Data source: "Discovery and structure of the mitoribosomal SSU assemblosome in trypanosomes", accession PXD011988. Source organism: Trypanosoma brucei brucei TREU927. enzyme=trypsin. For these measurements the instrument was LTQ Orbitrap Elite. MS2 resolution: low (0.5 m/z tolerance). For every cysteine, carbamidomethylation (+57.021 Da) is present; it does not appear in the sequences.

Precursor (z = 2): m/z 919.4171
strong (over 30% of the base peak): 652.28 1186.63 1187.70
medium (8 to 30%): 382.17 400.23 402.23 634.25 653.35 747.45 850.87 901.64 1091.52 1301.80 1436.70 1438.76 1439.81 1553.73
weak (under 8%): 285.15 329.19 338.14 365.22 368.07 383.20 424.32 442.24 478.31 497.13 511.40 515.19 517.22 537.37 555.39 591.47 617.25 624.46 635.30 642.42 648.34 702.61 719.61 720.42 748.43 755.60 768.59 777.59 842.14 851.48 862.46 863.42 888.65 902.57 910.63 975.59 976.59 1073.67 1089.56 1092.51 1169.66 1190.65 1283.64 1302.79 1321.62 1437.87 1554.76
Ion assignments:
| m/z | ion |
|---|---|
| 402.23 | y3 |
| 517.22 | y4 |
| 648.34 | y5 |
| 747.45 | y6 |
| 862.46 | y7 |
| 975.59 | y8 |
| 1089.56 | y9 |
| 1186.63 | y10 |
| 1301.80 | y11 |
| 1438.76 | y12 |
| 1553.73 | y13 |
| 777.59 | y13++ |
| 850.87 | y14++ |
| 285.15 | b2 |
| 400.23 | b3 |
| 537.37 | b4 |
| 652.28 | b5 |
| 863.42 | b7 |
| 1091.52 | b9 |
| 1190.65 | b10 |
| 1321.62 | b11 |
| 1436.70 | b12 |
| 1169.66 | y10-NH3 |
| 1283.64 | y11-H2O |
| 642.42 | y11-H2O++ |
| 382.17 | b3-H2O |
| 634.25 | b5-H2O |
| 624.46 | a5 |
| 910.63 | p-H2O++ |
| 653.35 | b5 M+1 |
| 748.43 | y6 M+1 |
| 1092.51 | b9 M+1 |
| 1187.70 | y10 M+1 |
| 1302.79 | y11 M+1 |
| 1437.87 | b12 M+1 |
| 1439.81 | y12 M+1 |
| 1554.76 | y13 M+1 |
Call: HFDHDPNLDVMDLNR, confident
Modified residues: none; Theoretical neutral mass: 1836.8213 Da; Share of listed intensity explained: 83%; Cleavages seen: 12 of 14; From protein: Uncharacterized protein (Tb11.02.3180, Q385L8); Residues: 273-287; Measured neutral mass: 1836.820 Da; Order not fixed by the main ion series: L13-R15